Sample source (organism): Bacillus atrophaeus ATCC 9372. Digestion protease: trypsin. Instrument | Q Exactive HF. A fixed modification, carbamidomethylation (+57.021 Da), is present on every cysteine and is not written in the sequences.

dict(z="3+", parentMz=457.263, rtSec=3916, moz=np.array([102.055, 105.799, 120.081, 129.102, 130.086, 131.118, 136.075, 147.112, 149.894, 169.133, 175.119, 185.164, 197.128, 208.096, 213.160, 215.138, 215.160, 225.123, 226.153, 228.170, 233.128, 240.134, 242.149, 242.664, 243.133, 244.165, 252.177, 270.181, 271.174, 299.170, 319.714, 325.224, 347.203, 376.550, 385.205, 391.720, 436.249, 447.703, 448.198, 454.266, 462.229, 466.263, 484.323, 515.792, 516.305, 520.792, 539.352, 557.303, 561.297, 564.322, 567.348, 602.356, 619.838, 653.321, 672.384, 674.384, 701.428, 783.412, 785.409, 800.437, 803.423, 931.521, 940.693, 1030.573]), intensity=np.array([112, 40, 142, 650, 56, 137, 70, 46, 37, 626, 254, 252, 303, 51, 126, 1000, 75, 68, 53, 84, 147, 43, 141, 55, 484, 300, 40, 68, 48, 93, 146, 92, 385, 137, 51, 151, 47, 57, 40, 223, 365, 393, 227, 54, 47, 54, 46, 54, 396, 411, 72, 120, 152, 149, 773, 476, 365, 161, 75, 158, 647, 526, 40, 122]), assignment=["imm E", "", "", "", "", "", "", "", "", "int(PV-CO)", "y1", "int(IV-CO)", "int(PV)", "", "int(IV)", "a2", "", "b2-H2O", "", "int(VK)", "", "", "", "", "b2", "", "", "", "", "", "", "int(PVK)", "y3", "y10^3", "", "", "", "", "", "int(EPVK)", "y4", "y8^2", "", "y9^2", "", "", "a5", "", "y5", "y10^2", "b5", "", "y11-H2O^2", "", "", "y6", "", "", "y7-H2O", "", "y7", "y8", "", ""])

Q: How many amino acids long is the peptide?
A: Peptide length = 12 residues.

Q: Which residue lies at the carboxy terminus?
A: R, arginine.

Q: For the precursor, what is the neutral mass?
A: Taking the proton mass 1.00728 off the m/z and then multiplying by 3 gives 1368.767 Da.

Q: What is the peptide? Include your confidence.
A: IEPVKEIVDTAR (secure)